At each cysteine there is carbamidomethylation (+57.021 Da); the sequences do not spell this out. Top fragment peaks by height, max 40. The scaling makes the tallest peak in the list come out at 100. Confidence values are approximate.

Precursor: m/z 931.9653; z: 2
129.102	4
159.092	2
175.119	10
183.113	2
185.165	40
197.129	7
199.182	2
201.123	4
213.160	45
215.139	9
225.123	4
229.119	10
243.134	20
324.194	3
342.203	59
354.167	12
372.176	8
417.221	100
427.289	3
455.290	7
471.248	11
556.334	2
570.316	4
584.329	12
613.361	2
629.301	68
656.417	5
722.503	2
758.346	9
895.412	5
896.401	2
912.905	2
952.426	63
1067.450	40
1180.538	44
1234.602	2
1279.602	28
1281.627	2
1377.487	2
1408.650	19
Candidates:
1. LVELEVLDGHEPDGGQR, probability 99%
Modified residues: none
Chemical formula: C79H127N23O29
Theoretical neutral mass: 1861.9170 Da
Mass error: -0.5 ppm
Matched intensity: 94%
Protein's organism: Mus musculus
Neutral mass: 1861.916 Da
Residues the ladder does not order: L1-V2, P12-D13, G14-Q16
Peak assignments: y1 = 175.119 | a2 = 185.165 | internal VE-CO = 201.123 | b2 = 213.160 | internal EL-CO = 215.139 | internal EL-H2O = 225.123 | internal VE = 229.119 | internal EL = 243.134 | b3-H2O = 324.194 | b3 = 342.203 | internal ELE-H2O = 354.167 | internal ELE = 372.176 | y4 = 417.221 | a4 = 427.289 | b4 = 455.290 | internal VELE = 471.248 | a5 = 556.334 | b5 = 584.329 | y6 = 629.301 | y7 = 758.346 | y8 = 895.412 | y9 = 952.426 | y10 = 1067.450 | y11 = 1180.538 | y12 = 1279.602 | y13 = 1408.650

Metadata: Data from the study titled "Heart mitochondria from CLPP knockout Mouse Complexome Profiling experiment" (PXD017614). The sample comes from Mus musculus. Sample conditions: material: heart mitochondria; extract: digitonin, BN-PAGE gel slices. Digested with trypsin. Instrument = Q Exactive. Fragment peaks have been charge-reduced to 1+ wherever their charge could be determined.